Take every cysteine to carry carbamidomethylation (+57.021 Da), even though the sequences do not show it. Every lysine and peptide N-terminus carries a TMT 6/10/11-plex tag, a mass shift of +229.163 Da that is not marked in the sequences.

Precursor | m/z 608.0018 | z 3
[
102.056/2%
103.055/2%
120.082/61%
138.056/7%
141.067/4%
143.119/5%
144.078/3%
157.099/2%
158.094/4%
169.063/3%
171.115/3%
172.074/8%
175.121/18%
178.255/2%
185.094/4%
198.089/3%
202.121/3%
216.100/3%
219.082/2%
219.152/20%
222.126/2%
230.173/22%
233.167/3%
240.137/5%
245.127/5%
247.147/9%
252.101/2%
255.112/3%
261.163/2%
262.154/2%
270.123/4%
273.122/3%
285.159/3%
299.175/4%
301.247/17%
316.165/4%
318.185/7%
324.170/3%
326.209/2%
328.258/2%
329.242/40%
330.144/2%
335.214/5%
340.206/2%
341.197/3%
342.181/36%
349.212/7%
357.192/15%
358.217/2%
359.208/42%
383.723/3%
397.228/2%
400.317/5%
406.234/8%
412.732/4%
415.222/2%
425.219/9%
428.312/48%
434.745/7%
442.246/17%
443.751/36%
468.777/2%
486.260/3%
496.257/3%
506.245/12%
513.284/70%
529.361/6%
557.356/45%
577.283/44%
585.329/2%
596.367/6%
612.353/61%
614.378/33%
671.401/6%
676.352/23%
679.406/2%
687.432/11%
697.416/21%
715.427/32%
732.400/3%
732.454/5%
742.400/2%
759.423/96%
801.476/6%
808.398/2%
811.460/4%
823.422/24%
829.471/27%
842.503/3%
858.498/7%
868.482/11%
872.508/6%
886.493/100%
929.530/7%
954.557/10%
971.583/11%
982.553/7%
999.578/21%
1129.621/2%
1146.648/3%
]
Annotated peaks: Imm-E = 102.056; Imm-F = 120.082; internal GL-CO = 143.119; internal NG-CO = 144.078; internal PS-CO = 157.099; y1-NH3 = 158.094; internal GL = 171.115; internal NG = 172.074; y1 = 175.121; internal PS = 185.094; internal TN-H2O = 198.089; internal TN = 216.100; internal AM[+15.9949] = 219.082; internal FV-CO = 219.152; whole tag = 230.173; internal LF-CO = 233.167; y2-NH3 = 245.127; internal FV = 247.147; internal GTN-H2O = 255.112; internal LF = 261.163; y2 = 262.154; internal GTN = 273.122; internal NGL = 285.159; a1 = 301.247; internal GLF = 318.185; b1 = 329.242; internal GTNG = 330.144; y3-H2O = 341.197; y3-NH3 = 342.181; y3 = 359.208; a2 = 400.317; b2 = 428.312; y4-CH4SO = 442.246; y4 = 506.245; y5-CH4SO = 513.284; a3 = 529.361; b3 = 557.356; y5 = 577.283; b4-H2O = 596.367; y6-CH4SO = 612.353; b4 = 614.378; y6 = 676.352; a5 = 687.432; b5-H2O = 697.416; b5 = 715.427; y7-CH4SO = 759.423; a6 = 801.476; b6-H2O = 811.460; y7 = 823.422; b6 = 829.471; a7 = 858.498; b7-H2O = 868.482; y8-CH4SO = 872.508; b7 = 886.493; y9-CH4SO = 929.530; a8 = 971.583; b8-NH3 = 982.553; b8 = 999.578; b9-NH3 = 1129.621; b9 = 1146.648
Interpretation: VVEGTNGLFVAM[+15.9949]PSR
Chance of being right: 0.99
Modifications: oxidation on M12 | Molecular formula: C77[13C]4H133N20[15N]O24S | Calculated monoisotopic mass: 1820.9658 Da | Precursor error: +9.8 ppm | Share of listed intensity explained: 85% | Backbone bonds with an ion: 14 of 14 | Source protein: Putative septation protein SpoVG (spoVG, B8FY54) | Protein positions: 36-50 | Measured neutral mass: 1820.984 Da

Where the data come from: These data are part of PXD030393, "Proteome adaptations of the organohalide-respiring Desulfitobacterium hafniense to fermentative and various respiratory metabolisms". The sample comes from Desulfitobacterium hafniense DCB-2. Recorded for this sample: strain: DCB-2; material: cells; extract: OFF-Gel peptide fraction; fraction: 06. Cleaved with trypsin. Spectra were acquired by HCD fragmentation; the instrument was Orbitrap Fusion Lumos.